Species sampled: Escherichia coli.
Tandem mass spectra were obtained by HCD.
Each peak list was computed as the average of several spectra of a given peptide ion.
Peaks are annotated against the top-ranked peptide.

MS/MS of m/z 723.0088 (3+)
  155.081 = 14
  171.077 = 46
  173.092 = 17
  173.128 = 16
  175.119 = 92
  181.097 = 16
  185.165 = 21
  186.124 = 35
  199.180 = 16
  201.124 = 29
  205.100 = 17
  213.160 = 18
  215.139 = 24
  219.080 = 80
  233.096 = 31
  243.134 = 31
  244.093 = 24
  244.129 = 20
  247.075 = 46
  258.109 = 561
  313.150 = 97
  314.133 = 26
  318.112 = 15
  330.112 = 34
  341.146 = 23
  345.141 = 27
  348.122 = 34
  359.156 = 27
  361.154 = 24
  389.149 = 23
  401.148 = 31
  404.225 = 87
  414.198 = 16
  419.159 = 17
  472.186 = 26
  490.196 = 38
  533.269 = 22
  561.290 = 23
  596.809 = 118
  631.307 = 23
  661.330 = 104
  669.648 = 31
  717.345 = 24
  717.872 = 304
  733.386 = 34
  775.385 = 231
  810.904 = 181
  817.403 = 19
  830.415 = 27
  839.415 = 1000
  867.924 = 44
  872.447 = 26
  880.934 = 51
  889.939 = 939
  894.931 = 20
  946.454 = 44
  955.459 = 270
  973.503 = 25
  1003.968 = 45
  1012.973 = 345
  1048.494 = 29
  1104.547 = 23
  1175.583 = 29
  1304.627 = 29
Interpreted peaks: 175.12 y1+, 404.23 y4+, 533.27 y5+, 733.39 y7+, 561.29 y10++, 596.81 y11++, 661.33 y12++, 717.87 y13++, 775.39 y14++, 810.90 y15++, 839.42 y16++, 889.94 y17++, 955.46 y18++, 1012.97 y19++, 1048.49 y20++, 258.11 b3+, 389.15 b4+, 490.20 b5+, 973.50 y9-NH3+, 1104.55 y10-NH3+, 1175.58 y11-NH3+, 1304.63 y12-NH3+, 830.42 y16-H2O++, 880.93 y17-H2O++, 946.45 y18-H2O++, 1003.97 y19-H2O++, 472.19 b5-H2O+, 361.15 a4+, 155.08 int TA-H2O, 173.09 int TA, 173.13 int SI-CO, 201.12 int SI, 205.10 int MT-CO, 215.14 int IE-CO, 219.08 int DM-CO, 233.10 int MT, 243.13 int IE, 244.09 int GAD, 247.08 int DM, 318.11 int ADM, 330.11 int DMT-H2O, 345.14 int TGAD, 348.12 int DMT, 359.16 int EGTA, 419.16 int ADMT
Peptide: AADMTGADIEAMTRSIEGTAR
Posterior probability: 99%
Share of listed intensity explained: 90%
Cleavages seen: 15 of 20
From protein: Large ribosomal subunit protein uL11 (rplK, P0A7J7)
Protein positions: 114-134
Species: Escherichia coli